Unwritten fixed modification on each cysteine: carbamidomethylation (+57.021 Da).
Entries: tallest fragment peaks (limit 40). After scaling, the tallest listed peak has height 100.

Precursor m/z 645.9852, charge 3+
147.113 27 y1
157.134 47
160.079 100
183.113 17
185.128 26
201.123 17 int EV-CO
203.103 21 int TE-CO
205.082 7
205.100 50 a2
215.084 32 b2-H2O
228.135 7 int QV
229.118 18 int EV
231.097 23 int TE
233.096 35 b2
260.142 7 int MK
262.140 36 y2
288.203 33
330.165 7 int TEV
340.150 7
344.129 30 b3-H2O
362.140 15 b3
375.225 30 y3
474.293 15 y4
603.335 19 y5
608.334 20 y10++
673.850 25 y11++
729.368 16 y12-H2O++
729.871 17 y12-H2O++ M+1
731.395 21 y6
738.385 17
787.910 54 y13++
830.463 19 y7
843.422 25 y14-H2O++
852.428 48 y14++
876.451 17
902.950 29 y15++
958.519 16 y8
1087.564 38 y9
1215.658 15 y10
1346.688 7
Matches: {"MTEVEMKEQVQEVLDK": "firm"}
Formula: C81H138N20O30S2
Matched intensity: 72%
Bond coverage: 14 of 15
Taxon: Bacillus subtilis
Measured neutral mass: 1934.934 Da
Order taken from the database: V4-E5

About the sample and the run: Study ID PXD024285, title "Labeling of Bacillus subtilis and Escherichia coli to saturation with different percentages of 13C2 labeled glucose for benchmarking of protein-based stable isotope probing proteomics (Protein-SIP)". Species listed for the study: Escherichia coli and Bacillus subtilis subsp. subtilis 6051-HGW. Sample details: strain: ATCC 6051; material: cells; medium: Bacillus minimal medium with glucose; treatment: glucose-2-13C labeling; dose: 0% 13C2 glucose (natural abundance). Enzymatic digestion was performed using trypsin. Tandem mass spectra were obtained on Q Exactive Plus by means of HCD fragmentation.